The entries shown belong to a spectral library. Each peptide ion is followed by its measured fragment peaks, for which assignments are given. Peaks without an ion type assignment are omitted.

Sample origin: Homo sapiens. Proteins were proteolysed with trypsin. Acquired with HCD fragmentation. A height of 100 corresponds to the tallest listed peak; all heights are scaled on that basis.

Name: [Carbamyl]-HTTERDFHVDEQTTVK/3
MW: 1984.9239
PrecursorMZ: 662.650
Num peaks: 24
120.081 6 imm(F)
129.102 100 y1-H2O
130.086 28 y1-NH3
147.113 52 y1
153.077 12 a1
181.072 11 b1
246.180 9 y2
347.229 4 y3
402.196 4 y7-NH3 2+
525.720 10 b8-NH3 2+
528.769 7 y9 2+
534.233 7 b8 2+
602.305 17 y10 2+
651.302 11 y11-NH3 2+
656.646 6 p-H2O 3+
656.973 32 p-NH3 3+
705.386 5 y6
766.307 8 b6-NH3
783.335 9 b6
820.406 14 y7
852.908 9 y14 2+
903.436 19 y15 2+
919.474 13 y8
930.415 5 b7
P(correct): 90%